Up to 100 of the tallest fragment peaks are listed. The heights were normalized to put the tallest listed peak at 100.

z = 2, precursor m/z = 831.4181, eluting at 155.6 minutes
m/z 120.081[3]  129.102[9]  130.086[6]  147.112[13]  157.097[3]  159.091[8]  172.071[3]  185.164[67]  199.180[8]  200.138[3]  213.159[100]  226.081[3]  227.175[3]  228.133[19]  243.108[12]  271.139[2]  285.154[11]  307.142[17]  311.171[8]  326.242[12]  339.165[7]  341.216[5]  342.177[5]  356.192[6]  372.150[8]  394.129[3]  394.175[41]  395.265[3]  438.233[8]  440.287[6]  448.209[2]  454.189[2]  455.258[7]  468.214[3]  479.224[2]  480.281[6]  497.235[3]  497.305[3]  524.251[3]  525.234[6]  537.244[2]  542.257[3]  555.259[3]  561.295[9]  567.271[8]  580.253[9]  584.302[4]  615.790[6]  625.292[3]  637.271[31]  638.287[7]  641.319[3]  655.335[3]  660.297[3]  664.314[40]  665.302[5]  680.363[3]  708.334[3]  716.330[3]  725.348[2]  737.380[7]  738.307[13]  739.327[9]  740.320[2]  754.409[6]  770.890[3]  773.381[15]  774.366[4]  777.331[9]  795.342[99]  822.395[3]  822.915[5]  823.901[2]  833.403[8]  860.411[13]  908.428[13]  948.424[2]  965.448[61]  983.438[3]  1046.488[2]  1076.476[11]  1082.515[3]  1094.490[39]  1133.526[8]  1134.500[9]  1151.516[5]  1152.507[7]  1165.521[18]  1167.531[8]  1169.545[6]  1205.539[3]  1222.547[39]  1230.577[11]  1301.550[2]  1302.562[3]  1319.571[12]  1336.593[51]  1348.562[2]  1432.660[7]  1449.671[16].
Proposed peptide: VLINGAEGIGTGWSC(cam)K, high
Elemental formula: C72H116N20O23S
Calculated monoisotopic mass: 1660.8243 Da
Error: -1.6 ppm
Backbone bonds with an ion: 13 of 15
From protein: DNA topoisomerase 2-alpha (TOP2A, P11388)
Organism: Homo sapiens
Peak annotations: 147.112 [y1+ +K]; 307.142 [y2+ +C(cam)]; 394.175 [y3+ +S]; 580.253 [y4+ +W]; 637.271 [y5+ +G]; 795.342 [y7+ +GT]; 908.428 [y8+ +I]; 965.448 [y9+ +G]; 1094.490 [y10+ +E]; 1165.521 [y11+ +A]; 1222.547 [y12+ +G]; 1336.593 [y13+ +N]; 1449.671 [y14+ +I]; 725.348 [y14++]; 213.159 [b2+ +VL]; 326.242 [b3+ +I]; 440.287 [b4+ +N]; 497.305 [b5+ +G]; 754.409 [b8+ +AEG]; 129.102 [y1-H2O+]; 130.086 [y1-NH3+]; 777.331 [y7-H2O+]; 948.424 [y9-NH3+]; 1076.476 [y10-H2O+]; 1319.571 [y13-NH3+]; 1432.660 [y14-NH3+]; 716.330 [y14-H2O++]; 480.281 [b5-NH3+]; 680.363 [b7-NH3+]; 737.380 [b8-NH3+]; 185.164 [a2+]; 172.071 [int NG]; 199.180 [int LI-CO]; 200.138 [int IN-CO]; 227.175 [int LI]; 228.133 [int IN]; 243.108 [int NGA]; 285.154 [int ING]; 341.216 [int LIN]; 356.192 [int INGA]; 372.150 [int NGAE]; 159.091 [immonium W]

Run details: The sample comes from Homo sapiens. Recorded for this sample: strain: K562; treatment: none (nuclear proteome); extract: nuclear extract, FASP digest; method: label-free, SAX fractionation; fraction: SAX pH 8. The fragments were produced by HCD.